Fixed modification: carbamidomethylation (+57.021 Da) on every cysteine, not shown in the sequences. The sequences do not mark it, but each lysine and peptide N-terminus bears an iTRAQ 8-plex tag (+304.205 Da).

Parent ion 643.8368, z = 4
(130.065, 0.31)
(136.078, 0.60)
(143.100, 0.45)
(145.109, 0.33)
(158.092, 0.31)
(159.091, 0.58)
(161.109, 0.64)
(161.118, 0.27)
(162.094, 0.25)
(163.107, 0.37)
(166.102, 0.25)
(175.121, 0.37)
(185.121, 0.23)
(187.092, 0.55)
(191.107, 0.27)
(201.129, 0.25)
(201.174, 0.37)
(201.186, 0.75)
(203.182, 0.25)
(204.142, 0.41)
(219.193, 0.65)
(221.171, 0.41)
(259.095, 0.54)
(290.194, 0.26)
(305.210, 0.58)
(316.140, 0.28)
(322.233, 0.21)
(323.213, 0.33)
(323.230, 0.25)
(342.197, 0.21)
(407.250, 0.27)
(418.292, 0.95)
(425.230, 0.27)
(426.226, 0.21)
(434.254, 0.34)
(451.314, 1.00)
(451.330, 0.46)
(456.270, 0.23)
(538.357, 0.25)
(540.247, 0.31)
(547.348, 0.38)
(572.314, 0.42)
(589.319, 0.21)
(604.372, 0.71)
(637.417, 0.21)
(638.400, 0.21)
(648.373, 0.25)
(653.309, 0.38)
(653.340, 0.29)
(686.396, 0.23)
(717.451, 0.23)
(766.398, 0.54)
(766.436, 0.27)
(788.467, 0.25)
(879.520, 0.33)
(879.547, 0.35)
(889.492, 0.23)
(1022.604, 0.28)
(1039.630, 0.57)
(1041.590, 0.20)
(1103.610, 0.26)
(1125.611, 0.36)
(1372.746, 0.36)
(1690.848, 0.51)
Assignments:
* 451.314 = y_1 +K
* 434.254 = b_1 +E
* 547.348 = b_2 +I
* 604.372 = b_3 +G
* 717.451 = b_4 +L
* 788.467 = b_5 +A
* 1103.610 = b_8 +SNN
* 136.078 = immonium Y
* 159.091 = immonium W
Interpretation: EIGLASNNIGSYINGQWK - very likely, 90%
Modified residues: only the fixed ones
Formula: C101[13C]14H182N30[15N]2O34
Order taken from the database: S6-N8, I9-W17

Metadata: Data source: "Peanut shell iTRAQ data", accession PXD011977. The sample analysed here came from Arachis hypogaea. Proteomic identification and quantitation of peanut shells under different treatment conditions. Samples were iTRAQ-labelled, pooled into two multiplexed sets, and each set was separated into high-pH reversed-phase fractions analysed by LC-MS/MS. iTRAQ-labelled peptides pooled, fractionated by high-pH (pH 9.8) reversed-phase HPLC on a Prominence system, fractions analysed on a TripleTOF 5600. Digestion of the proteins employed trypsin. For these measurements the instrument was TripleTOF 5600.